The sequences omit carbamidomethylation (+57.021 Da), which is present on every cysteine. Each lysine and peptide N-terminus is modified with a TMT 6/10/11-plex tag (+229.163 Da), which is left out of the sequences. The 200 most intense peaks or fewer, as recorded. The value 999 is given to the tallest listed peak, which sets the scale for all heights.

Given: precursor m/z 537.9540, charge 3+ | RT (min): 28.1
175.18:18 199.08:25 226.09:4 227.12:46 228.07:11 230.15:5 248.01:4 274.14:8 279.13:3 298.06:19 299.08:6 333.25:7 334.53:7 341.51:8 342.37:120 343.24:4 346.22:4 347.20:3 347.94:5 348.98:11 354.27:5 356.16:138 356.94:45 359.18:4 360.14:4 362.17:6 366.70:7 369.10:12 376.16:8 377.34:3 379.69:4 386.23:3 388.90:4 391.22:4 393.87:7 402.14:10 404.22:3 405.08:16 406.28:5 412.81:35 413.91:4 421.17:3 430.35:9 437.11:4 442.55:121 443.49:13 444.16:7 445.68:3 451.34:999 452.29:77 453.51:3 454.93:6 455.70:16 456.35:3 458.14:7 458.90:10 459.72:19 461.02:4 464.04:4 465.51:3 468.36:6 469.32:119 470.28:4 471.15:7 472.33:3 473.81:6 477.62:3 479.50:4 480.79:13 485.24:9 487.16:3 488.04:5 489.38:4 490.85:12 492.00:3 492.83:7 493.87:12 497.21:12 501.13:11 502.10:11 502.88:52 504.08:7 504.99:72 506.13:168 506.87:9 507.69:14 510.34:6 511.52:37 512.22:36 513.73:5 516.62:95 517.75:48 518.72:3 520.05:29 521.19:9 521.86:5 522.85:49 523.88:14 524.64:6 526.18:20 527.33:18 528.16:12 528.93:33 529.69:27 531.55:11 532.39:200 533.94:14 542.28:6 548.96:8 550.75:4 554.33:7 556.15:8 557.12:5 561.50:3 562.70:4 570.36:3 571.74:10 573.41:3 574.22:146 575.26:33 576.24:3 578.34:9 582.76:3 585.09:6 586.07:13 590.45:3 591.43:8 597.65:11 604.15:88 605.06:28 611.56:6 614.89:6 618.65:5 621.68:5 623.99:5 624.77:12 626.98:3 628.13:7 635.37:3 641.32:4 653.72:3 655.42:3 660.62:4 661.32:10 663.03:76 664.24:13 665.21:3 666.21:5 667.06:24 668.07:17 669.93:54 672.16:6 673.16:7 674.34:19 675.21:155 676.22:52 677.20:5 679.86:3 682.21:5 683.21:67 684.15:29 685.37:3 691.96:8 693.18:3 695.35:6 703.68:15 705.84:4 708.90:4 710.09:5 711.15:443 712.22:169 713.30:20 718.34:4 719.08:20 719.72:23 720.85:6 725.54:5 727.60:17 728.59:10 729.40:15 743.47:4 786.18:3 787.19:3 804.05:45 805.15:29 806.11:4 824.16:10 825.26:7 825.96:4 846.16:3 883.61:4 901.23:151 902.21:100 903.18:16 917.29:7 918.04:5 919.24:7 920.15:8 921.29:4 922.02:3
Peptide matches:
* SLSGHPEAAQMVR (0.99)
Chemical formula: C65[13C]4H115N20[15N]O21S; Monoisotopic mass: 1610.8402 Da; Error: +0.0 ppm; Bonds covered: 5 of 12; Protein match: Cytoskeleton-associated protein 5 (Ckap5, A2AGT5); Position in protein: 1469-1481; Organism: Mus musculus
Identified fragments:
- 356.16: b_5(2+)
- 442.55: y_8-NH3(2+) or y_8-H2O(2+)
- 451.34: y_8(2+)
- 469.32: b_7(2+)
- 574.22: b_4
- 575.26: b_4 13C
- 604.15: y_5
- 605.06: y_5 13C
- 669.93: b_11(2+)
- 675.21: y_6
- 676.22: y_6 13C
- 711.15: b_5
- 712.22: b_5 13C
- 901.23: y_8
- 902.21: y_8 13C

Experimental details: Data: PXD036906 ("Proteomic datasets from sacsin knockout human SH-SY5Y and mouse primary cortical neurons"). Sample origin: Mus musculus. The proteins were cleaved with trypsin. Fragmentation by CID. Fragment masses are of low resolution, good to about 0.5 m/z.